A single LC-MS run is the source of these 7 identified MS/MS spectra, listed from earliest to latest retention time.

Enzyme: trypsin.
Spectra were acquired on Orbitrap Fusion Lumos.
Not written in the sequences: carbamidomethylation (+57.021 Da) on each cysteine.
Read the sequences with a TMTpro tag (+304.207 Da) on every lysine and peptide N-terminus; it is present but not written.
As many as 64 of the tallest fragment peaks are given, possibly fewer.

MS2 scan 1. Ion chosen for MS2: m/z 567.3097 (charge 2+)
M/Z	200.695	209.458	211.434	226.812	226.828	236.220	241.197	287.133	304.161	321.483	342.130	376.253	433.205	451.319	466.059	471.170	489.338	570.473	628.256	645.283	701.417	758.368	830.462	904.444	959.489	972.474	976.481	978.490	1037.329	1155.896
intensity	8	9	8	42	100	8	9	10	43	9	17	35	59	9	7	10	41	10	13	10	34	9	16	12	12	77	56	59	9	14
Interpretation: ALPDEER
Certainty: secure
Alternatives: none
Mods: only the fixed ones
Calculated monoisotopic mass: 1132.6049 Da
Error: -0.0 ppm
Order not shown by the fragments: P3-D4
Fragment matches:
  287.133 y2-NH3
  304.161 y2
  342.130 int PDE
  376.253 b1
  433.205 y3
  471.170 int PDEE
  489.338 b2
  628.256 y5-NH3
  645.283 y5
  701.417 b4
  758.368 y6
  830.462 b5
  959.489 b6

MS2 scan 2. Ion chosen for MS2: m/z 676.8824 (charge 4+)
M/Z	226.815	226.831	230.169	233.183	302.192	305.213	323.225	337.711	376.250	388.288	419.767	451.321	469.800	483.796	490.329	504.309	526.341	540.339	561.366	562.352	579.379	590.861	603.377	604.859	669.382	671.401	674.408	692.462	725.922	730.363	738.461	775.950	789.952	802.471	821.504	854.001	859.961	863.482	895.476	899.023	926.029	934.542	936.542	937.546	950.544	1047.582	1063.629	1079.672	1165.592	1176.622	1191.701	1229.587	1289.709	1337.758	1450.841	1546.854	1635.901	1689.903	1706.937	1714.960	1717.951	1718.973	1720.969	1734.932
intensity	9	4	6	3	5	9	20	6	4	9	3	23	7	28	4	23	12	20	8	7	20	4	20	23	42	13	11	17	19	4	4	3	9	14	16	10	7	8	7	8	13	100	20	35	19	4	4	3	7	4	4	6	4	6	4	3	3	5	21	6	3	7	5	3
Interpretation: AQVAQIAGKPSSEVSM[Oxidation]IHAR
Certainty: probable
Alternatives: none
Mods: oxidation on M16
Calculated monoisotopic mass: 2703.4987 Da
Error: +0.7 ppm
Order not shown by the fragments: G8-K9, P10-V14, S15-R20
Fragment matches:
  305.213 intact tag
  376.250 b1
  504.309 b2
  603.377 b3
  674.408 b4
  730.363 y6
  738.461 b9++
  802.471 b5
  821.504 b11-H2O++
  859.961 y13++
  863.482 y14-CH4SO++
  895.476 y14++
  1165.592 y11-CH4SO
  1229.587 y11

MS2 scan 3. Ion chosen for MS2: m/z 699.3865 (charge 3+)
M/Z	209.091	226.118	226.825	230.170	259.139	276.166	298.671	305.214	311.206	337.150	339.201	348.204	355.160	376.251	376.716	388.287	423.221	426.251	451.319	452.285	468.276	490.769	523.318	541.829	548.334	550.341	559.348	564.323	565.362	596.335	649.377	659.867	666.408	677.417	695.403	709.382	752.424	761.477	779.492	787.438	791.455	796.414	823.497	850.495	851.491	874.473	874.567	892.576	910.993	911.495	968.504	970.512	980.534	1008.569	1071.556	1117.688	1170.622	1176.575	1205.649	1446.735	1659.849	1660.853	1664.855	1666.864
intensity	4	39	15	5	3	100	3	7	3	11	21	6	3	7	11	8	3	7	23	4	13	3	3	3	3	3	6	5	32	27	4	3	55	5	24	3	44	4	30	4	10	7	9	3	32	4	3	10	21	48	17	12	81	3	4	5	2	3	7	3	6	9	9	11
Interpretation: AFGESLVAYRPPIDTR
Certainty: probable
Alternatives: none
Mods: only the fixed ones
Calculated monoisotopic mass: 2095.1387 Da
Error: -0.5 ppm
Order not shown by the fragments: G3-E4, L6-V7, A8-D14, T15-R16
Fragment matches:
  259.139 y2-NH3
  276.166 y2
  305.214 intact tag
  376.251 b1
  523.318 b2
  709.382 b4
  796.414 b5
  910.993 b14++
  1008.569 b7
  1071.556 y9-NH3
  1170.622 y10-NH3
Probably co-isolated: YQVGVEPQLLTNK [z=3] - y1 451.319, y2 565.362, b2 596.335, y3 666.408, b3 695.403, b4 752.424, y4 779.492, b5 851.491, y5 892.576, b6 980.534, y7 1117.688, b8 1205.649

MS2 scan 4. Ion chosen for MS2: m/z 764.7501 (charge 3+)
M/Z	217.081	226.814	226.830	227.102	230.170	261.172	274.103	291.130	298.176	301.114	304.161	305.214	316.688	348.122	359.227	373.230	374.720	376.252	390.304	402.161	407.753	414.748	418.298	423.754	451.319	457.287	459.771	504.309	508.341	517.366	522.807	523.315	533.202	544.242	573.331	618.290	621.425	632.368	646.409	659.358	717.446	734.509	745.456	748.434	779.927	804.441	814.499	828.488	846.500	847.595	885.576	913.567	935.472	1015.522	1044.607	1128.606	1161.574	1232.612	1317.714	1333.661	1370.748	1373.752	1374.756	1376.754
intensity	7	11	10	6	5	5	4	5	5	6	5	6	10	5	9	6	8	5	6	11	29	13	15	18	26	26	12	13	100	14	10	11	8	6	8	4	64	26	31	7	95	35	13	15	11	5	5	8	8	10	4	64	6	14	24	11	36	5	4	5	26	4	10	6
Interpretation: AQQLTLTAPEMTALVGGMR
Certainty: probable
Alternatives: none
Mods: only the fixed ones
Calculated monoisotopic mass: 2291.2302 Da
Error: -0.8 ppm
Order not shown by the fragments: P9-E10, T12-R19
Fragment matches:
  305.214 intact tag
  376.252 b1
  504.309 b2
  632.368 b3
  745.456 b4
  804.441 y8
  828.488 b5-H2O
  846.500 b5
  935.472 y9
  1161.574 y11
  1232.612 y12
  1333.661 y13

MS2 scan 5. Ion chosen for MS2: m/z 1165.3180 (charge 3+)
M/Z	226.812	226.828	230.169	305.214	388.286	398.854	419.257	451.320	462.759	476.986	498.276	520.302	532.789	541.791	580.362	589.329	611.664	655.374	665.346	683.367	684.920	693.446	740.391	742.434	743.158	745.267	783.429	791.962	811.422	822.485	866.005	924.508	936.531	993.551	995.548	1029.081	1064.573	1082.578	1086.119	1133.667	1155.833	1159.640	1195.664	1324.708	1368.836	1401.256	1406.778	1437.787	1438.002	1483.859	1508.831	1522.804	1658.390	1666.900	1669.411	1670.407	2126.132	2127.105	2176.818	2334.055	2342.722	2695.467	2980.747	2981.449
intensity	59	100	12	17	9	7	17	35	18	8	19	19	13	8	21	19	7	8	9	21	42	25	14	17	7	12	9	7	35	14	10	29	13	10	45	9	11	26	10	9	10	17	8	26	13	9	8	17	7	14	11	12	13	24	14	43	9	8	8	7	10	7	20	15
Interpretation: NTYGALASLELAQQFVDKNELEK
Certainty: secure
Alternatives: none
Mods: only the fixed ones
Calculated monoisotopic mass: 3492.9286 Da
Error: +1.0 ppm
Order not shown by the fragments: Q13-F15
Fragment matches:
  305.214 intact tag
  419.257 b1
  451.320 y1
  520.302 b2
  580.362 y2
  655.374 a3
  683.367 b3
  684.920 y6++
  693.446 y3
  740.391 b4
  742.434 y7++
  783.429 a5
  791.962 y8++
  811.422 b5
  822.485 y4
  924.508 b6
  936.531 y5
  993.551 y11++
  995.548 b7
  1029.081 y12++
  1064.573 b8-H2O
  1082.578 b8
  1159.640 parent-NH3+++
  1195.664 b9
  1324.708 b10
  1368.836 y6
  1401.256 b20++
  1437.787 b11
  1483.859 y7
  1508.831 b12

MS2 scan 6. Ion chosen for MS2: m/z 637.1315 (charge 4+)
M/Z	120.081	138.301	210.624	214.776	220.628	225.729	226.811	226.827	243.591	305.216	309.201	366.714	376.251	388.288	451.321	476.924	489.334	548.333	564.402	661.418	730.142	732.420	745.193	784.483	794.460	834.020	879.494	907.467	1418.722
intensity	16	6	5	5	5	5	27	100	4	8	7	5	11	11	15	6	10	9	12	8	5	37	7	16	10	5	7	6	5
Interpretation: ALQDFVIDKIDDLK
Certainty: secure
Alternatives: none
Mods: only the fixed ones
Calculated monoisotopic mass: 2544.4985 Da
Error: -0.6 ppm
Order not shown by the fragments: Q3-D4, I7-I10
Fragment matches:
  120.081 immonium F
  305.216 intact tag
  376.251 b1
  451.321 y1
  489.334 b2
  564.402 y2
  661.418 y3-H2O
  732.420 b4
  784.483 y8++
  794.460 y4
  834.020 y9++
  879.494 b5

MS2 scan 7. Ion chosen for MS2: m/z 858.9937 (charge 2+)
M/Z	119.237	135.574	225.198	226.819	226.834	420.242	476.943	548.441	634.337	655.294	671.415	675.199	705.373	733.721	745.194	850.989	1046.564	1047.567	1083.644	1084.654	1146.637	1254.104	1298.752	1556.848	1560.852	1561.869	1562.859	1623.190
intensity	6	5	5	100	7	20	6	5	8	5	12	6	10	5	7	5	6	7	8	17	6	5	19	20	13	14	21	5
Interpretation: DVDALIDVLVNAR
Certainty: probable
Alternatives: none
Mods: only the fixed ones
Calculated monoisotopic mass: 1715.9742 Da
Error: -0.8 ppm
Order not shown by the fragments: V2-D3, L5-D7, V8-R13
Fragment matches:
  420.242 b1
  634.337 b3
  671.415 y6
  705.373 b4
  1046.564 b7
  1047.567 b7 iso1
  1083.644 y10